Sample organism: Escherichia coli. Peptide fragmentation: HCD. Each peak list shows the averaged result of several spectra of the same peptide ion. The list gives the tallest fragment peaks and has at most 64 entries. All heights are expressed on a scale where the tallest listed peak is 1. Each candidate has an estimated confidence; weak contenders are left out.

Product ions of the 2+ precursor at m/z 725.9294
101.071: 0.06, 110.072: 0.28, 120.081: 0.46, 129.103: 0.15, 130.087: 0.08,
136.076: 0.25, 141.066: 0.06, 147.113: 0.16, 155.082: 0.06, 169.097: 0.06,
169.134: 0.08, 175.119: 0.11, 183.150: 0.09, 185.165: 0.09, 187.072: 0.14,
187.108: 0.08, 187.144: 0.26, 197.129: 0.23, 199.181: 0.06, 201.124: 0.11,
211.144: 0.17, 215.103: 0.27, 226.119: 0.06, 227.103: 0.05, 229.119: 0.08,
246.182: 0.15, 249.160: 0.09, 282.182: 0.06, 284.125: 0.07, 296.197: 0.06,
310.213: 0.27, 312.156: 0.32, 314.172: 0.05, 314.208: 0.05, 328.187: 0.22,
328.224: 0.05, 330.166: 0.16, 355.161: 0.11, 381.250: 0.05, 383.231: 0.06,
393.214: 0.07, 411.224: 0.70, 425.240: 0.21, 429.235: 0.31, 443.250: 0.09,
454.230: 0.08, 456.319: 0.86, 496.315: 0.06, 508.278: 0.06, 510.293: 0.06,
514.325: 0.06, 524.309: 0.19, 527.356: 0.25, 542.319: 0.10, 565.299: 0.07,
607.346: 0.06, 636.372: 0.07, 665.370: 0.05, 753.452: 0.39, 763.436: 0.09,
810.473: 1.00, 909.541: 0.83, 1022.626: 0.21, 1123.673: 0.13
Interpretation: VDLTIVGPEAPLVK
Confidence: confident
PTMs: none | Formula: C67H115N15O20 | Intensity explained: 72% | Backbone bonds with an ion: 10 of 13 | Stretches of unproven order: V1-D2, P8-E9, P11-L12
Assignments:
y8: 810.473
y4: 456.319
y9: 909.541
b4-18: 411.224
y7: 753.452
internal DLT-18: 312.156
b4: 429.235
internal PLV: 310.213
b2: 215.103
y5: 527.356
b3: 328.187
y10: 1022.626
b5-18: 524.309
internal PL: 211.144
y1: 147.113
internal DLT: 330.166
y1-18: 129.103
y2: 246.182
y11: 1123.673
internal DL-28: 201.124
internal GPEA: 355.161
b5: 542.319
internal DLTI: 443.250
internal PL-28: 183.150
y1-17: 130.087
a2: 187.108
internal DL: 229.119
internal GPE: 284.125
internal GP: 155.082
internal AP: 169.097
internal APL: 282.182
a5: 514.325
internal PEAPL: 508.278
internal PEAPLV: 607.346
internal TIV-18: 296.197
internal LTI: 328.224
internal TIV: 314.208
internal APLV: 381.250
internal PE: 227.103